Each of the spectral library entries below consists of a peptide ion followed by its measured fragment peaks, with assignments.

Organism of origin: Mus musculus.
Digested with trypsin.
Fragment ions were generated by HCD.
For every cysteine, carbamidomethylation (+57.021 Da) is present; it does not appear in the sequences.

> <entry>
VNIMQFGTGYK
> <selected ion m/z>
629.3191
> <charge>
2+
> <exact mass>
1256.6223
   ProductMz    INTENSITY   assignment
    101.0714           67   Q immonium
    102.0555           51
    104.0534           89   M immonium
    110.0718          150
    120.0811           93   F immonium
    127.0869           53
    129.0661           37
    129.1025          214       y1-H2O
    130.0866          107       y1-NH3
    136.0759          152   Y immonium
    141.0661           30   int GT-H2O
    141.1023           36
    143.1181           63
    147.1130          195           y1
    155.1180           37
    159.0767           39       int GT
    169.0974          188
    169.1337           77
    183.1130           47
    186.1240          110           a2
    187.0717           39
    193.0975           30
    197.0923          233       b2-NH3
    198.0877           35
    199.1808           36
    200.1396          199    int NI-CO
    201.1238           27
    214.1189          999           b2
    217.1372           68
    228.1346           84       int NI
    258.1088           42
    260.1065          107       int MQ
    282.1815          149
    299.2072           27           a3
    310.1762          141           y2
    327.2029          110           b3
    333.1559           33      int QFG
    341.2189           69
    351.1667           36
    365.2188           72
    367.1978          188           y3
    373.1905           32      int IMQ
    399.1665           47
    407.1750           30      int MQF
    417.1766           26
    456.1877           81
    468.2456          121           y4
    474.1987           40
    495.5795           32
    498.2353           41
    507.2565           33       y5-H2O
    525.2673          265           y5
    654.3340           29
    672.3359          310           y6
    765.3571           28
    782.3840           92       y7-H2O
    783.3679          202       y7-NH3
    800.3945          128           y7
    886.5275           34
    896.3951           29
    913.4244           30       y8-H2O
    931.4351          322           y8
   1044.5192          106           y9
   1158.5638           32          y10
ID confidence: 99%

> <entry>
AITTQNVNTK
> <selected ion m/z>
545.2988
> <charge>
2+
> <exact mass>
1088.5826
   ProductMz    INTENSITY   assignment
    101.0715           95   Q immonium
    110.0718           77
    129.1025          519       y1-H2O
    130.0866          300       y1-NH3
    133.0434           79
    141.1024           52
    143.1181           90
    147.1130          307           y1
    155.1181          100
    157.0976           56
    157.1338          999           a2
    171.1132           60
    171.1495           55
    173.0924           40
    175.1082           80    int TT-CO
    178.0646           46
    183.1131          111
    185.0924           86   int TT-H2O
    185.1288          266           b2
    186.1236           49    int NV-CO
    187.1443           39    int IT-CO
    200.1397          501
    201.1235           37
    203.1028           45       int TT
    214.1187           67       int NV
    215.1391           44       int IT
    216.0982           39       int NT
    228.1346           72
    230.1138           59       int TQ
    230.1502           70       y2-H2O
    243.1091           51       int QN
    248.1607          235           y2
    261.1564           42
    284.6641           43
    289.0969           51
    319.1976           84
    320.1830           44
    344.1566           39      int TQN
    345.1768           57       y3-NH3
    360.1343           74
    362.2036          219           y3
    404.2621           58
    431.7314           39
    435.2279           55
    445.2057           48     int TTQN
    461.2725           93           y4
    503.3311           68
    568.3181           44
    574.3681          124
    575.3155          127           y5
    629.3742           82
    657.3685          245
    686.3463           87       y6-NH3
    702.4268          111
    703.3737          103           y6
    734.3622           98
    742.4579          101
    770.4526           87
    804.4222           96           y7
    813.4928           92
    841.4882           66
    845.4313           51
    862.4570          329
    905.4702          208           y8
ID confidence: 99%

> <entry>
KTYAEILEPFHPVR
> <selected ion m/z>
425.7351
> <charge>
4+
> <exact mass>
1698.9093
   ProductMz    INTENSITY   assignment
    102.0554          273   E immonium
    110.0718          654   H immonium
    120.0812          218   F immonium
    129.1025          126
    130.0500           45
    136.0759           65   Y immonium
    147.1130           35
    155.1181           61
    169.1337           38    int PV-CO
    175.1193          293           y1
    181.0976           44
    186.1243           43        y3^2+
    195.1132           91
    197.1287          121       int PV
    199.1808          123    int IL-CO
    201.0873           43       int AE
    207.1128           49    int YA-CO
    209.0923           42
    212.1396           50       b2-H2O
    213.1234           98       b2-NH3
    215.1393          318    int EI-CO
    217.1339          232    int PF-CO
    227.1760           47       int IL
    230.1504           43           b2
    235.1079           58       int YA
    235.1194           35       int HP
    237.1237           77    int TY-CO
    243.1342          129       int EI
    245.1287           71       int PF
    247.1445           32
    254.6533          339        y4^2+
    257.1400           97    int FH-CO
    265.1182           63       int TY
    274.1873           45           y2
    284.1725           36
    285.1352           94       int FH
    328.1873           83        y5^2+
    331.1768           43
    333.1791           49
    336.1554           57      int TYA
    349.1868           48
    353.2298           35       y3-H2O
    354.2139           91       y3-NH3
    364.1505           83      int YAE
    371.2403          999           y3
    376.7139          441        y6^2+
    382.1872          153      int PFH
    393.2133           44           b3
    432.2298          219    y7-H2O^2+
    442.2405           55
    446.2402           44       b4-H2O
    464.2506          122           b4
    465.2252          112
    493.2191           67
    508.2997          397           y4
    549.2675           34
    575.2825           88       b5-H2O
    593.2933          264           b5
    655.3679          180           y5
    688.3666           47       b6-H2O
    706.3774          113           b6
    733.4045           83
    752.4205          470           y6
    881.4637           51           y7
ID confidence: 99%